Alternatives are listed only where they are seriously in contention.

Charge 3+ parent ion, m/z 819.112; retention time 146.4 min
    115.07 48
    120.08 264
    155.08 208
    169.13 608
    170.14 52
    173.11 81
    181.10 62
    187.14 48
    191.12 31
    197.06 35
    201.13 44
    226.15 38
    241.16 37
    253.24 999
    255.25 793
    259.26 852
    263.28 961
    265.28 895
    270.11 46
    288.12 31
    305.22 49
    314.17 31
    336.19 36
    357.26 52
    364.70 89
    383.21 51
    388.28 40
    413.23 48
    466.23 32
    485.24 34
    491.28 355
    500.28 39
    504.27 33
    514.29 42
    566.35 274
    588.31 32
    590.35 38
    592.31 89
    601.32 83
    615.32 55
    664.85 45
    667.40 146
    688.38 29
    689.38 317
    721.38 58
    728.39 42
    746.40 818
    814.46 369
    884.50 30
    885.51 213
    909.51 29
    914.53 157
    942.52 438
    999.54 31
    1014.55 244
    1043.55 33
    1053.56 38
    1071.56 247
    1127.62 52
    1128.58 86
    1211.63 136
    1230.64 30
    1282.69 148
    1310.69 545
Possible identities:
- [+304.2071]-ADPTGPVEGTVIEAFTDK[+304.2071] 99%
Molecular formula: C97[13C]14H177N21[15N]4O36
Theoretical neutral mass: 2454.3139 Da
Matched intensity: 40%
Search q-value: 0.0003
What each peak is: imm. F (120.08), whole tag (305.22), b2 (491.28), y2 (566.35), y3 (667.40), b4 (689.38), b5-H2O (728.39), b5 (746.40), y4 (814.46), y5 (885.51), a7 (914.53), b7 (942.52), y6 (1014.55), b8-H2O (1053.56), b8 (1071.56), y7 (1127.62), b9 (1128.58), b10-H2O (1211.63), b11-H2O (1310.69)

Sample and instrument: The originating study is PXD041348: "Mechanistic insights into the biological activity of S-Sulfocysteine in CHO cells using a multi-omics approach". This one is from Cricetulus griseus. Recorded for this sample: run type: fraction series; strain: CHO-K1 GS; material: cells; extract: tryptic peptides, high pH reversed-phase fraction; fraction: fraction 2. Enzymatic digestion was performed using trypsin. Instrument = timsTOF Pro.